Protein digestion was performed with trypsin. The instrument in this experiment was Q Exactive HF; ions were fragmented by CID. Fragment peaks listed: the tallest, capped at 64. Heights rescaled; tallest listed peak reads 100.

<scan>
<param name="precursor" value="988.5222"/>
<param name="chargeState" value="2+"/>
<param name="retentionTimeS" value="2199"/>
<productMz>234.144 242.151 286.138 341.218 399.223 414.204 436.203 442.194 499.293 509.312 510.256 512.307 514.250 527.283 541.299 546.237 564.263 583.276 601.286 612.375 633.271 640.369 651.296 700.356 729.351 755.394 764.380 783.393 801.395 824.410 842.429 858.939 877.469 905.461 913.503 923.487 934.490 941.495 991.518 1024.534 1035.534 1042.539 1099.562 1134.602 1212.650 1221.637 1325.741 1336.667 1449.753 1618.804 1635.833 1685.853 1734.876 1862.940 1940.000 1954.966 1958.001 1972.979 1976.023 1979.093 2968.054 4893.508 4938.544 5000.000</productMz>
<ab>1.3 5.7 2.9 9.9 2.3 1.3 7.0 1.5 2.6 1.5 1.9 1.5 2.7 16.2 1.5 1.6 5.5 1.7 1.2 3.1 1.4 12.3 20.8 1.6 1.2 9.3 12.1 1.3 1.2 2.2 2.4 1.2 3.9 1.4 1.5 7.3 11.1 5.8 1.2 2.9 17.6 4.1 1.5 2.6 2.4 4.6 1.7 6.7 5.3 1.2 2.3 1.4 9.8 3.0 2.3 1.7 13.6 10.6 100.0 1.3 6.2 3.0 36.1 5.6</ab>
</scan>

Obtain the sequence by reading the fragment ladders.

The 2+ precursor at m/z 988.5222 corresponds to a neutral mass of 1975.030 Da.

y ladder, starting at 19.018 for water plus a proton, read from the C-terminus:
y2 234.144: +215.126 = a gap that fits K + S (order open)
y4 436.203: +202.059 = a gap that fits A + M, or D + S (order open)
y5 564.263: +128.060 = Q
y6 651.296: +87.033 = S
y7 764.380: +113.084 = L/I
y8 877.469: +113.089 = L/I
y9 934.490: +57.021 = G
y10 1035.534: +101.044 = T
y11 1134.602: +99.068 = V
y12 1221.637: +87.035 = S
y13 1336.667: +115.030 = D
y14 1449.753: +113.086 = L/I
y? 1734.876: +285.123 = an unassigned stretch
y? 1862.940: +128.064 = Q
The last y ion falls 113.10 short of MH+, which corresponds to L/I

Starting from a proton (1.007), the b series reads from the N-terminus:
b2 242.151: +241.144 = a gap that fits L/I + Q (order open)
b3 341.218: +99.067 = V
b4 527.283: +186.065 = E(+57.02)
b5 640.369: +113.086 = L/I
b6 755.394: +115.025 = D
b7 842.429: +87.035 = S
b8 941.495: +99.066 = V
b9 1042.539: +101.044 = T
b10 1099.562: +57.023 = G
b11 1212.650: +113.088 = L/I
b12 1325.741: +113.091 = L/I

So far the sequence reads LQVE(cam)LDSVTGLLSQ[gap 202.059][gap 215.126], with masses in place of the unread parts. L is written for L/I.

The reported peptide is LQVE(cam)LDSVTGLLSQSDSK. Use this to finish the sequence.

The gap of 202.059 is SD, calculated 202.059.
The gap of 215.126 is SK, calculated 215.127.
Its calculated mass is 1975.011 Da, and the precursor gives 1975.030.

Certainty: 90%
Marked peaks:
mz,ion
234.144,y2+
242.151,b2+
286.138,internal-VE(cam)
341.218,b3+
399.223,internal-VE(cam)L
436.203,y4+
510.256,b4-NH3+
514.250,internal-VE(cam)LD
527.283,b4+
564.263,y5+
612.375,a5+
640.369,b5+
651.296,y6+
755.394,b6+
764.380,y7+
824.410,b7-H2O+
842.429,b7+
858.939,y16-H2O++
877.469,y8+
913.503,a8+
923.487,b8-H2O+
934.490,y9+
941.495,b8+
1024.534,b9-H2O+
1035.534,y10+
1042.539,b9+
1099.562,b10+
1134.602,y11+
1212.650,b11+
1221.637,y12+
1325.741,b12+
1336.667,y13+
1449.753,y14+
1618.804,y15-NH3+
1734.876,y16+
1862.940,y17+
1976.023,parent+